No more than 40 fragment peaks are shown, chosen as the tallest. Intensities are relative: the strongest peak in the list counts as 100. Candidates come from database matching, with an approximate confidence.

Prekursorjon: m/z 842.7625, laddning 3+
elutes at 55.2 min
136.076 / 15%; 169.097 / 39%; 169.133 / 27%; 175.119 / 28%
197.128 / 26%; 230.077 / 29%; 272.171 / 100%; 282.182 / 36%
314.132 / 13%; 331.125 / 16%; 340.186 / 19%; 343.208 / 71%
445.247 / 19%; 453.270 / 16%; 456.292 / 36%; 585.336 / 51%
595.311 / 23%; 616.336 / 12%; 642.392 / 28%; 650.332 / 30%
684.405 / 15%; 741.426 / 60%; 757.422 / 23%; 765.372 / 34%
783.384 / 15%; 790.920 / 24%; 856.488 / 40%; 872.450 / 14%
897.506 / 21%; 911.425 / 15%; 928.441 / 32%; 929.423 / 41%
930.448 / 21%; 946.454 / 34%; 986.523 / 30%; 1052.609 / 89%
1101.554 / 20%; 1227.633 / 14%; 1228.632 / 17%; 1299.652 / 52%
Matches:
1. DNTPEILYPALPTDGSTGVELAPR: 0.99
Chemical formula: C111H176N28O39
Matched intensity: 77%
From protein: Protocadherin gamma-A5 (PCDHGA5, Q9Y5G8)
Measured neutral mass: 2525.266 Da
Interpreted peaks: 136.076 immonium Y | 169.097 internal-PA | 175.119 y1 | 230.077 b2 | 272.171 y2 | 282.182 internal-PAL | 314.132 internal-PTD | 331.125 b3 | 340.186 internal-PEI | 343.208 y3 | 445.247 internal-LYPA | 453.270 internal-PEIL | 456.292 y4 | 585.336 y5 | 595.311 internal-PALPTD | 616.336 internal-PEILY | 650.332 y13²⁺ | 684.405 y6 | 741.426 y7 | 765.372 b7-H2O | 783.384 b7 | 790.920 y16²⁺ | 872.450 y17²⁺ | 928.441 b8-H2O | 929.423 b8-NH3 | 946.454 b8 | 986.523 y10 | 1101.554 y11 | 1227.633 b11 | 1228.632 b11 13C | 1299.652 y13

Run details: In terms of species, the sample is from Homo sapiens. Fragment ions were generated by HCD.